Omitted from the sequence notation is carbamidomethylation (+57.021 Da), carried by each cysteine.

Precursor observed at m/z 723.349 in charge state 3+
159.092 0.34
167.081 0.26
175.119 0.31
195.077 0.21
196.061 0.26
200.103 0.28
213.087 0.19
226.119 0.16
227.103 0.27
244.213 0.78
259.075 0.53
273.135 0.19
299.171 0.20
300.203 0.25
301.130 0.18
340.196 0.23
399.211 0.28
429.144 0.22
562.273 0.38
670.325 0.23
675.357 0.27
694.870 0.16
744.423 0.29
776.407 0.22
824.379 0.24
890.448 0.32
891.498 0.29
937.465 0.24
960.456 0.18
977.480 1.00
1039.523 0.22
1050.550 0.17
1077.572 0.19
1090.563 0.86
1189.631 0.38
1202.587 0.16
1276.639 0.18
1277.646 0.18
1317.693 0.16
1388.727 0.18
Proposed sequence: EM(ox)STESVAQVLSNTLYSHR
ID confidence: very high
Formula: C90H146N26O34S; Explained intensity: 51%; Protein: Proteasome beta subunit, putative (EHI_174670, C4LZL2); Location: 101-119; Order not fixed by the main ion series: E1-V7, S17-H18
Annotation: {"977.480": "y8", "1090.563": "y9", "259.075": "b2-H2O", "1189.631": "y10", "562.273": "y4", "890.448": "y7", "175.119": "y1", "200.103": "int(AQ)", "399.211": "y3", "675.357": "y5", "776.407": "y6", "299.171": "int(VAQ)", "213.087": "b2-CH4SO", "960.456": "y8-NH3", "1388.727": "y12", "1317.693": "y11", "694.870": "y12++"}

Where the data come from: Origin (species): Entamoeba histolytica HM-1:IMSS. Sample details: strain: HM-1:IMSS; material: trophozoites; genotype: empty vector (pEhEx-HA mock); treatment: DSP crosslinking; medium: BIS medium; extract: anti-HA co-immunoprecipitation eluate. The peptides come from proteins digested with trypsin. Note that the instrument was Orbitrap Fusion Lumos.